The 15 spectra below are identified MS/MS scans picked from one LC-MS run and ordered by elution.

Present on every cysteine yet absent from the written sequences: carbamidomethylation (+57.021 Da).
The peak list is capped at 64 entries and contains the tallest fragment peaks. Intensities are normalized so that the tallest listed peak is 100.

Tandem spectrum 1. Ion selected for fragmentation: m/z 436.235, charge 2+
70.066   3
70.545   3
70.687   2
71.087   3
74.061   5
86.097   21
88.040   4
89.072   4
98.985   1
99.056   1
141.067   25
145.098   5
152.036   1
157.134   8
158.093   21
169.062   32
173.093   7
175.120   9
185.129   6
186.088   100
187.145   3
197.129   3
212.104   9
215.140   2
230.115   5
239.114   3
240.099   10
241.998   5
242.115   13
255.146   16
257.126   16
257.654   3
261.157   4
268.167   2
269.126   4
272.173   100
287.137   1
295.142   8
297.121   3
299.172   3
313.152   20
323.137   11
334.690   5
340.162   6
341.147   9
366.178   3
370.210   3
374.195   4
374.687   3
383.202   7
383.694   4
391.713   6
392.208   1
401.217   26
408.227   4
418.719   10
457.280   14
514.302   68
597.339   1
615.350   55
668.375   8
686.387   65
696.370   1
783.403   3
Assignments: 175.120 y1+ +R | 272.173 y2+ +P | 401.217 y3+ +E | 514.302 y4+ +I | 257.654 y4++ | 615.350 y5+ +T | 686.387 y6+ +A | 186.088 b2+ +AN | 257.126 b3+ +A | 255.146 y2-NH3+ | 383.202 y3-H2O+ | 597.339 y5-H2O+ | 299.172 y5-H2O++ | 668.375 y6-H2O+ | 334.690 y6-H2O++ | 783.403 y7-NH3+ | 391.713 y7-H2O++ | 392.208 y7-NH3++ | 169.062 b2-NH3+ | 239.114 b3-H2O+ | 240.099 b3-NH3+ | 340.162 b4-H2O+ | 341.147 b4-NH3+ | 158.093 a2+ | 145.098 AT-CO internal | 173.093 AT internal | 187.145 TI-CO internal | 197.129 TI-H2O internal | 215.140 TI internal | 269.126 NAT-H2O internal | 287.137 NAT internal | 70.066 immonium P | 74.061 immonium T | 86.097 immonium L/I
Hits:
* ANATIEPR | confident
Molecular formula: C36H62N12O13

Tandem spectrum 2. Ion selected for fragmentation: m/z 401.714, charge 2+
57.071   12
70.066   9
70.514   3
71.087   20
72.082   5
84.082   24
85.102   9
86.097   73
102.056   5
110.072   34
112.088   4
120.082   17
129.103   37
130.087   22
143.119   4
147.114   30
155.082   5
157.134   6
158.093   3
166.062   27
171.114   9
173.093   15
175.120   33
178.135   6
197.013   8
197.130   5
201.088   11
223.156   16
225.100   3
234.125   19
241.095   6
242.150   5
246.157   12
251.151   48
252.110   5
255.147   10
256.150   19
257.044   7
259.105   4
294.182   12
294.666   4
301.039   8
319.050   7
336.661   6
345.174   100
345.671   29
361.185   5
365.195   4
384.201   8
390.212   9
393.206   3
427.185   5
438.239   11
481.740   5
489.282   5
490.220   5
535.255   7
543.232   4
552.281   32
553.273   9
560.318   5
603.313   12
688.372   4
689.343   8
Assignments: 147.114 y1+ +K | 294.182 y2+ +F | 438.239 y4+ +GS | 552.281 y5+ +N | 689.343 y6+ +H | 345.174 y6++ | 251.151 b2+ +LH | 365.195 b3+ +N | 129.103 y1-H2O+ | 130.087 y1-NH3+ | 535.255 y5-NH3+ | 336.661 y6-NH3++ | 223.156 a2+ | 393.206 prec-NH3++ | 241.095 NGS-H2O internal | 252.110 HN internal | 259.105 NGS internal | 84.082 immonium K-NH3 | 86.097 immonium L/I | 110.072 immonium H | 120.082 immonium F
Hits:
* LHNGSFK | confident
Molecular formula: C36H55N11O10
Probable co-eluting peptide: LGAAVGASR, charge 2, m/z 401.23; its peaks: 171.114 b2+ | 175.120 y1+ | 242.150 b3+ | 390.212 y4+ | 489.282 y5+ | 560.318 y6+ | 688.372 y8+

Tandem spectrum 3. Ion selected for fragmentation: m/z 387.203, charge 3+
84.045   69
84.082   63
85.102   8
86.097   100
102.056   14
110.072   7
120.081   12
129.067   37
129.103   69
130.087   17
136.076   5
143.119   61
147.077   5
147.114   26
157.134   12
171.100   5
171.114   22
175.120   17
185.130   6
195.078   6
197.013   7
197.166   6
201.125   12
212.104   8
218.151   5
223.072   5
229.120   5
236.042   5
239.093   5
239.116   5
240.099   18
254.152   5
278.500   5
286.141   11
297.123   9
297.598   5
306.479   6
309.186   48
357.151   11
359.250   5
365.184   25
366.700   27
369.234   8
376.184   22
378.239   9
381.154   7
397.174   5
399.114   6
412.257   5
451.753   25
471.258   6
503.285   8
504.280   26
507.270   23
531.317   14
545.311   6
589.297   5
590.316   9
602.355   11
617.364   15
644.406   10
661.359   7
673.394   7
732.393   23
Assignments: 147.114 y1+ +K | 376.184 y3+ +ND | 504.280 y4+ +K | 617.364 y5+ +L | 309.186 y5++ | 732.393 y6+ +D | 366.700 y6++ | 451.753 y8++ +GI | 129.103 y1-H2O+ | 130.087 y1-NH3+ | 507.270 y9-NH3++ | 240.099 b2-H2O+ | 297.123 b3-H2O+ | 102.056 a1+ | 286.141 GID internal | 471.258 DLKN internal | 84.045 immonium E-H2O | 84.082 immonium K-NH3 | 86.097 immonium L/I
Hits:
* EQGIDLKNDK | confident
Molecular formula: C48H82N14O19

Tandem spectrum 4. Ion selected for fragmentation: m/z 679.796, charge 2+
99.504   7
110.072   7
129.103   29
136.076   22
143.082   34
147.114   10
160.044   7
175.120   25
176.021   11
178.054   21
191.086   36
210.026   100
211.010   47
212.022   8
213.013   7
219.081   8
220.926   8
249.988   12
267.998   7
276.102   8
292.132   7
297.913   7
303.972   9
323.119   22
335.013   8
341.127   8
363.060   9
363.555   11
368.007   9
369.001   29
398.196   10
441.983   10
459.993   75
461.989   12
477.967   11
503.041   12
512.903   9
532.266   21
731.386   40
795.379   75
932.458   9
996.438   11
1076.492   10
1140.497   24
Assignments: 175.120 y1+ +R | 795.379 y6+ | 398.196 y6++ | 996.438 y8+ +SN | 1140.497 y10+ +GS | 219.081 b2+ +SM | 276.102 b3+ +G | 731.386 y6-CH4SO+ | 932.458 y8-CH4SO+ | 191.086 a2+ | 136.076 immonium Y
Hits:
* SMGSSNPYNM(ox)VR | fairly confident
Molecular formula: C54H87N17O20S2

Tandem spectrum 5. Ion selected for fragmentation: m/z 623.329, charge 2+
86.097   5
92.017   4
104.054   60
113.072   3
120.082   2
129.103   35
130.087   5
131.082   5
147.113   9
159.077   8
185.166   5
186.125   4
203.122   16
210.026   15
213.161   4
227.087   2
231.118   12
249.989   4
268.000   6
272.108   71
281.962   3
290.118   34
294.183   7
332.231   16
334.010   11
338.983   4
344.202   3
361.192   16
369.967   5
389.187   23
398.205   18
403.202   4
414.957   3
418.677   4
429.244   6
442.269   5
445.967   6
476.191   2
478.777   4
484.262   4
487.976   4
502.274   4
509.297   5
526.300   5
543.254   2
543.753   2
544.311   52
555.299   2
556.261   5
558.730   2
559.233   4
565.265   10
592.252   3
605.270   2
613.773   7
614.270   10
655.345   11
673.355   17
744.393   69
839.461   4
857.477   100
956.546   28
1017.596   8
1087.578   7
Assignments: 147.113 y1+ +K | 332.231 y3+ +GK | 544.311 y5+ +PD | 673.355 y6+ +E | 744.393 y7+ +A | 857.477 y8+ +L | 429.244 y8++ | 956.546 y9+ +V | 478.777 y9++ | 1087.578 y10+ +M | 159.077 b2+ +GT | 290.118 b3+ +M | 389.187 b4+ +V | 502.274 b5+ +L | 129.103 y1-H2O+ | 130.087 y1-NH3+ | 526.300 y5-H2O+ | 655.345 y6-H2O+ | 839.461 y8-H2O+ | 272.108 b3-H2O+ | 484.262 b5-H2O+ | 555.299 b6-H2O+ | 131.082 a2+ | 361.192 a4+ | 185.166 VL-CO internal | 186.125 GK internal | 203.122 MV-CO internal | 213.161 VL internal | 231.118 MV internal | 344.202 MVL internal | 398.205 PDGK internal | 86.097 immonium L/I | 104.054 immonium M
Hits:
* GTMVLAEPDGKK | confident
Molecular formula: C53H92N14O18S

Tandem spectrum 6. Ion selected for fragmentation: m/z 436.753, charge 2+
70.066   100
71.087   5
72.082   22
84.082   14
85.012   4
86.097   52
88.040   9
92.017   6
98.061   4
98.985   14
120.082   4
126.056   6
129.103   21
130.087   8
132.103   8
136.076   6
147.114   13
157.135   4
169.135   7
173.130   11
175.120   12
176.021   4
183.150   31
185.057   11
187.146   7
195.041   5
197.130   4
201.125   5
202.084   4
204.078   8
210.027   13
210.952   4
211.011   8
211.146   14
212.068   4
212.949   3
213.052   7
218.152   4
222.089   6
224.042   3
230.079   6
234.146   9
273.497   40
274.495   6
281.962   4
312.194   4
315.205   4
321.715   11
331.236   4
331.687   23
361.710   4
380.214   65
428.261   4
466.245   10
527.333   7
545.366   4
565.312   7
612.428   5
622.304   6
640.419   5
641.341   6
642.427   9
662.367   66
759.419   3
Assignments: 175.120 y1+ +R | 466.245 y4+ +GYA | 565.312 y5+ +V | 662.367 y6+ +P | 331.687 y6++ | 759.419 y7+ +P | 380.214 y7++ | 211.146 b2+ +LP | 183.150 a2+ | 169.135 PV-CO internal | 197.130 PV internal | 70.066 immonium P | 72.082 immonium V | 86.097 immonium L/I | 136.076 immonium Y
Hits:
* LPPVGYAR | confident
Molecular formula: C41H65N11O10

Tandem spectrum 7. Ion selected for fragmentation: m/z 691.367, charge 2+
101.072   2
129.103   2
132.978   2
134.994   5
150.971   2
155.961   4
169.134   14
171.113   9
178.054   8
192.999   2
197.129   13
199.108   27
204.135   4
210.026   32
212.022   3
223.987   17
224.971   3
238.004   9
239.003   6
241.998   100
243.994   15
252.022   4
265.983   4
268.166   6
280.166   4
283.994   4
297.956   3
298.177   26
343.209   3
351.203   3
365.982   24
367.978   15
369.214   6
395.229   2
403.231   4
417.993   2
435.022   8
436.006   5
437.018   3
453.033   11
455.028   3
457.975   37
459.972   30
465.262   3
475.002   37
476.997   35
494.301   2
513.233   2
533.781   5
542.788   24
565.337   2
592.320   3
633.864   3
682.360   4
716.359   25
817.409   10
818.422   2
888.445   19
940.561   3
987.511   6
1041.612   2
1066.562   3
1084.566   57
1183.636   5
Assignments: 204.135 y2+ +GK | 403.231 y4+ +AQ | 716.359 y7+ +PTD | 817.409 y8+ +T | 888.445 y9+ +A | 987.511 y10+ +V | 1084.566 y11+ +P | 542.788 y11++ | 1183.636 y12+ +V | 592.320 y12++ | 199.108 b2+ +TP | 298.177 b3+ +V | 395.229 b4+ +P | 494.301 b5+ +V | 565.337 b6+ +A | 129.103 y1-H2O+ | 1066.562 y11-H2O+ | 533.781 y11-H2O++ | 280.166 b3-H2O+ | 171.113 a2+ | 682.360 prec-H2O++ | 268.166 PVA internal | 369.214 PVAT internal | 513.233 PTDAQ internal | 101.072 immonium Q
Hits:
* TPVPVATPTDAQGK | confident
Molecular formula: C60H100N16O21

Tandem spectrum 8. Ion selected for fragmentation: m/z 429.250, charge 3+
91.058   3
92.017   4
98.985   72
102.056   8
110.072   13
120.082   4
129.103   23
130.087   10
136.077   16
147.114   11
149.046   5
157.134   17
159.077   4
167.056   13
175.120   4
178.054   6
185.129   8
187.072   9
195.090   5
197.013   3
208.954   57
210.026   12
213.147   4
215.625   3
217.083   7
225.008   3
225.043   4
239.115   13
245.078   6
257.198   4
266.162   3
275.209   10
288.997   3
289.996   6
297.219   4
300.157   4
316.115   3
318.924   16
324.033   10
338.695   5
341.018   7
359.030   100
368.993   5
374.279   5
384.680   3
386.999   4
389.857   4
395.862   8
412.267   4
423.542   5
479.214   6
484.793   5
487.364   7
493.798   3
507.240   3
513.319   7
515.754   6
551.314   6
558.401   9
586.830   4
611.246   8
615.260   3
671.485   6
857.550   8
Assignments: 147.114 y1+ +K | 275.209 y2+ +K | 374.279 y3+ +V | 487.364 y4+ +L | 558.401 y5+ +A | 671.485 y6+ +I | 857.550 y8+ +GE | 493.798 y9++ +E | 551.314 y10++ +D | 586.830 y11++ +A | 185.129 b2+ +LA | 300.157 b3+ +D | 615.260 b6+ +EGE | 129.103 y1-H2O+ | 130.087 y1-NH3+ | 257.198 y2-H2O+ | 484.793 y9-H2O++ | 157.134 a2+ | 102.056 immonium E
Hits:
* LADEGEIALVKK | confident
Molecular formula: C57H100N14O19

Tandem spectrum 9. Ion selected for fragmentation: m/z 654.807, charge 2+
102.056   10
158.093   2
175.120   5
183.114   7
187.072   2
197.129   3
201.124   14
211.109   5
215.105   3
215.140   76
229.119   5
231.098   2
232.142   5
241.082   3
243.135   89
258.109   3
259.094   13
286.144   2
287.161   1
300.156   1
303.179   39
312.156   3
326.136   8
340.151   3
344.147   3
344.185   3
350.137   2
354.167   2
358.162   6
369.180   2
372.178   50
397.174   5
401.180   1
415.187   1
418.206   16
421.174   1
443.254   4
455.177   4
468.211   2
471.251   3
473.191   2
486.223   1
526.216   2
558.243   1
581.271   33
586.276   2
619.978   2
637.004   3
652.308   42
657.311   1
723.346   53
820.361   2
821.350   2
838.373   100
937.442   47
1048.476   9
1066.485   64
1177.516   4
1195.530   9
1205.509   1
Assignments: 175.120 y1+ +R | 232.142 y2+ +G | 303.179 y3+ +A | 418.206 y4+ +D | 581.271 y5+ +Y | 652.308 y6+ +A | 723.346 y7+ +A | 838.373 y8+ +D | 937.442 y9+ +V | 1066.485 y10+ +E | 1195.530 y11+ +E | 243.135 b2+ +LE | 372.178 b3+ +E | 471.251 b4+ +V | 586.276 b5+ +D | 657.311 b6+ +A | 158.093 y1-NH3+ | 401.180 y4-NH3+ | 820.361 y8-H2O+ | 821.350 y8-NH3+ | 1048.476 y10-H2O+ | 1177.516 y11-H2O+ | 354.167 b3-H2O+ | 215.140 a2+ | 344.185 a3+ | 443.254 a4+ | 187.072 DA internal | 201.124 EV-CO internal | 211.109 EV-H2O internal | 215.105 VD internal | 229.119 EV internal | 231.098 EE-CO internal | 241.082 EE-H2O internal | 258.109 DAA internal | 259.094 EE internal | 326.136 EVD-H2O internal | 340.151 EEV-H2O internal | 344.147 EVD internal | 350.137 AYD internal | 358.162 EEV internal | 415.187 EVDA internal | 421.174 DAAY internal | 473.191 EEVD internal | 102.056 immonium E
Hits:
* LEEVDAAYDAGR | confident
Molecular formula: C55H85N15O22

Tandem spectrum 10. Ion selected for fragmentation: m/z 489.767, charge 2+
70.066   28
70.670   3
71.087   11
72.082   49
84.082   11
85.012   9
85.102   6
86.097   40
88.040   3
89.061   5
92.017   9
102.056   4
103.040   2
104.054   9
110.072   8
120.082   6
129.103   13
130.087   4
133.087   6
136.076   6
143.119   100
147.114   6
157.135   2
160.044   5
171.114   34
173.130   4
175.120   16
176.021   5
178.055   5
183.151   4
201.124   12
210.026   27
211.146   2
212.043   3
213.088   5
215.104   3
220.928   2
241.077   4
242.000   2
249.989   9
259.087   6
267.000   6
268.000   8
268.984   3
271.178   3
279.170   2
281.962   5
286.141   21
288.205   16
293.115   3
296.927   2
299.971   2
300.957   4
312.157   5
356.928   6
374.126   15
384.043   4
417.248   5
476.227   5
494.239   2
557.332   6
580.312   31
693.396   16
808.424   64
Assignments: 175.120 y1+ +R | 288.205 y2+ +I | 417.248 y3+ +E | 580.312 y4+ +Y | 693.396 y5+ +I | 808.424 y6+ +D | 171.114 b2+ +AV | 286.141 b3+ +D | 271.178 y2-NH3+ | 143.119 a2+ | 215.104 VD internal | 293.115 YE internal | 72.082 immonium V | 86.097 immonium L/I | 88.040 immonium D | 102.056 immonium E | 136.076 immonium Y
Hits:
* AVDIYEIR | confident
Molecular formula: C44H71N11O14

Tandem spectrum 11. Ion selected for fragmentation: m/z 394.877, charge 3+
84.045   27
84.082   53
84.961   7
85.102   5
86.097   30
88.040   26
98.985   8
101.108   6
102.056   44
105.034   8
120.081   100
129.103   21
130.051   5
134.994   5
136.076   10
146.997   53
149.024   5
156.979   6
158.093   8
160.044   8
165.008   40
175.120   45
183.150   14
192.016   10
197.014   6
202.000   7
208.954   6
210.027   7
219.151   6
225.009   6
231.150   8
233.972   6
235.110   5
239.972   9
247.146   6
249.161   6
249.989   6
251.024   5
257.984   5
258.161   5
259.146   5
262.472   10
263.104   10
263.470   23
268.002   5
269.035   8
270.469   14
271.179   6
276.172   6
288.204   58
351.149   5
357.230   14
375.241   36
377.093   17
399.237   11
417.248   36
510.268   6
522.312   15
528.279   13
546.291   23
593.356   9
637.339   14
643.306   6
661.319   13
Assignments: 175.120 y1+ +R | 288.204 y2+ +L | 417.248 y3+ +E | 546.291 y4+ +E | 661.319 y5+ +D | 276.172 b2+ +KF | 375.241 b3+ +V | 522.312 b4+ +F | 637.339 b5+ +D | 158.093 y1-NH3+ | 271.179 y2-NH3+ | 399.237 y3-H2O+ | 528.279 y4-H2O+ | 643.306 y5-H2O+ | 258.161 b2-H2O+ | 259.146 b2-NH3+ | 357.230 b3-H2O+ | 101.108 a1+ | 219.151 FV-CO internal | 235.110 FD-CO internal | 247.146 FV internal | 263.104 FD internal | 84.045 immonium E-H2O | 84.082 immonium K-NH3 | 86.097 immonium L/I | 88.040 immonium D | 102.056 immonium E | 120.081 immonium F
Hits:
* KFVFDEELR | confident
Molecular formula: C55H83N13O16

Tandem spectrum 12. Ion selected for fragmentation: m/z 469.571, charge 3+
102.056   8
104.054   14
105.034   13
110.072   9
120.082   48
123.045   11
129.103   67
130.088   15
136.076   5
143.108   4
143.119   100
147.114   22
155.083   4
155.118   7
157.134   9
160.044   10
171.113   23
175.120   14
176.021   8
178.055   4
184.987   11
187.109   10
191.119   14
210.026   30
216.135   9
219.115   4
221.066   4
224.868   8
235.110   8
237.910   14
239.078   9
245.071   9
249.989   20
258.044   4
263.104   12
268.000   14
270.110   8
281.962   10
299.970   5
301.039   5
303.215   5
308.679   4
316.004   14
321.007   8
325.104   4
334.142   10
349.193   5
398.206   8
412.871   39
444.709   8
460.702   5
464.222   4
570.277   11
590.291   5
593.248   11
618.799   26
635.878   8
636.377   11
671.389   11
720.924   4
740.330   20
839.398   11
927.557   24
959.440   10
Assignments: 147.114 y1+ +K | 349.193 y3+ +AM | 464.222 y4+ +D | 740.330 y6+ +FE | 839.398 y7+ +V | 570.277 y10++ +GDK | 618.799 y11++ +P | 412.871 y11+++ | 171.113 b2+ +GI | 129.103 y1-H2O+ | 130.088 y1-NH3+ | 143.119 a2+ | 270.110 PGD internal | 398.206 PGDK internal | 102.056 immonium E | 104.054 immonium M | 120.082 immonium F
Hits:
* GIPGDKVFEDAMK | confident
Molecular formula: C62H99N15O20S

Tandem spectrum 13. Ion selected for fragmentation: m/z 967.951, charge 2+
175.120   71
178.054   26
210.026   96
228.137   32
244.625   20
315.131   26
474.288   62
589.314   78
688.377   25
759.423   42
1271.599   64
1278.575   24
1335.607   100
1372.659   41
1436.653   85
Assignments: 175.120 y1+ +R | 474.288 y3+ +WL | 589.314 y4+ +D | 688.377 y5+ +V | 759.423 y6+ +A | 1278.575 y11+ | 1335.607 y12+ +G | 1436.653 y13+ +T | 1271.599 y12-CH4SO+ | 1372.659 y13-CH4SO+ | 228.137 LN internal
Hits:
* AALNETGGDM(ox)EAAVDWLR | fairly confident
Molecular formula: C81H127N23O30S

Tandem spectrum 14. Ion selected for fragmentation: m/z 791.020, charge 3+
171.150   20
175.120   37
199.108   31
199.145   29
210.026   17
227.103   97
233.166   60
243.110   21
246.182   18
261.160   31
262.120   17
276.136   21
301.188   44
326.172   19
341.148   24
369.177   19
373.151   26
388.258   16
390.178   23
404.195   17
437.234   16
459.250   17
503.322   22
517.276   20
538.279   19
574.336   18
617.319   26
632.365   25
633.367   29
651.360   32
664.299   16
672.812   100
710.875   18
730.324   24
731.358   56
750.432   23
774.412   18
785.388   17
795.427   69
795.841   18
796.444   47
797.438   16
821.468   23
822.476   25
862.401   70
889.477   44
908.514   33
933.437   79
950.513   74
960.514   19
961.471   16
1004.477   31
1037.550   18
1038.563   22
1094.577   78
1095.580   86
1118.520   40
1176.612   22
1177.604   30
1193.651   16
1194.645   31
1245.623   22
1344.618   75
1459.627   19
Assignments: 175.120 y1+ +R | 459.250 y3+ +FH | 617.319 y5+ +SA | 731.358 y6+ +N | 862.401 y7+ +M | 933.437 y8+ +A | 1004.477 y9+ +A | 1118.520 y10+ +N | 1344.618 y12+ +PE | 672.812 y12++ | 730.324 y13++ +D | 795.841 y14++ +M | 261.160 b2+ +LF | 664.299 y12-NH3++ | 233.166 a2+ | 341.148 PEN internal | 390.178 FQN internal
Hits:
* LFQNFMMDPENAAMNSAFHR | confident
Molecular formula: C103H151N29O30S3
Probable co-eluting peptide: WIHTIVAEPEVGEIYEGTVVK, charge 3, m/z 790.42; its peaks: 246.182 y2+ | 437.234 b3+ | 503.322 y5+ | 538.279 b4+ | 632.365 y6+ | 651.360 b5+ | 750.432 b6+ | 795.427 y7+ | 821.468 b7+ | 908.514 y8+ | 950.513 b8+ | 1037.550 y9+ | 1094.577 y10+ | 1176.612 b10+ | 1193.651 y11+

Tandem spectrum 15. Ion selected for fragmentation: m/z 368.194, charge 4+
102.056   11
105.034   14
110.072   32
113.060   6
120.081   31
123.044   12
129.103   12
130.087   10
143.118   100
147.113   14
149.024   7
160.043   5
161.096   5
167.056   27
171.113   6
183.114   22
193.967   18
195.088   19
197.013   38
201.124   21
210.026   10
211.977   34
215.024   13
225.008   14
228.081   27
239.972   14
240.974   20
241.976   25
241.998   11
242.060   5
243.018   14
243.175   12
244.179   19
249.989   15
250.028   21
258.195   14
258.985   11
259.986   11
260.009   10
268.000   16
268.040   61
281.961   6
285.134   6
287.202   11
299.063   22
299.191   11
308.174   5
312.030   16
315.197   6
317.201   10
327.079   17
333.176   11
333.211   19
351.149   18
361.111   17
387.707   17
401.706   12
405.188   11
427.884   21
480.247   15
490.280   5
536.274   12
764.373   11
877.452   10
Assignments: 147.113 y1+ +K | 333.176 y3+ +GE | 480.247 y4+ +F | 764.373 y6+ +FH | 877.452 y7+ +I | 536.274 y9++ +GH | 171.113 b2+ +GI | 129.103 y1-H2O+ | 130.087 y1-NH3+ | 143.118 a2+ | 308.174 GHI internal | 102.056 immonium E | 110.072 immonium H | 120.081 immonium F
Hits:
* GIEVGHIFHFGEK | confident
Molecular formula: C69H100N18O18

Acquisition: Proteolysis: trypsin. Instrument = Q Exactive.